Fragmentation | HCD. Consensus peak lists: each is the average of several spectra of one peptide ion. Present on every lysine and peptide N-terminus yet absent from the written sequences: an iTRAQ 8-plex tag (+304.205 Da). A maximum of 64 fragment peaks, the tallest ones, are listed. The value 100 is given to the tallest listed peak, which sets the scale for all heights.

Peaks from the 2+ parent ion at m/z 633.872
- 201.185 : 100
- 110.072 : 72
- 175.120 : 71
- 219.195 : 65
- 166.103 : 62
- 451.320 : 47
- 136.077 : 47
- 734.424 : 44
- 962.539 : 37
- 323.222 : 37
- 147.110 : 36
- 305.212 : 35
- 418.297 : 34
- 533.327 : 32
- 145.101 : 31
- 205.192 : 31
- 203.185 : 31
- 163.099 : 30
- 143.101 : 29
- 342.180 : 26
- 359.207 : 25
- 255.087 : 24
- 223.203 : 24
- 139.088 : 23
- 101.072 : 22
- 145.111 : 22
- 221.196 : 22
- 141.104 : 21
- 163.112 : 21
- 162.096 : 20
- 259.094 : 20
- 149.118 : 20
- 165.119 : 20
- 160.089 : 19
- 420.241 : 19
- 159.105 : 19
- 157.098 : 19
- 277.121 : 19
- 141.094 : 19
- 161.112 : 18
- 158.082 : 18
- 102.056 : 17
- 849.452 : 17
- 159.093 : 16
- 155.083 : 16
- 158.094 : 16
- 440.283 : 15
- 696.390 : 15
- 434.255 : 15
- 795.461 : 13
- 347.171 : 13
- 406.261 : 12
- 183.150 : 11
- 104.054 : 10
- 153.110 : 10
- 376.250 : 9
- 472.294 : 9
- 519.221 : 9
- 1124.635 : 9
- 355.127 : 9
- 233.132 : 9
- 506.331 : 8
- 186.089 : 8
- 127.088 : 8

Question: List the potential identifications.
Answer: LDYVIPSR - 0.99

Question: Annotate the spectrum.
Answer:
Imm-Y: 136.077
y1-NH3: 158.094
y1: 175.120
intact tag: 305.212
y3-NH3: 342.180
y3: 359.207
b1: 418.297
y4: 472.294
b2: 533.327
b3: 696.390
y6: 734.424
b4: 795.461
y7: 849.452

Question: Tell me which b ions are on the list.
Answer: b1, b2, b3 and b4.

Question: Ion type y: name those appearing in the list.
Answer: y1, y3, y4, y6 and y7.

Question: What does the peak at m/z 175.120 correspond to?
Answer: Assignment for m/z 175.120: y1, i.e. the last residue (R), charge 1+.

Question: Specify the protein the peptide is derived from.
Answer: Large ribosomal subunit assembly factor BipA (bipA, P0DTT0), residues 439 to 446.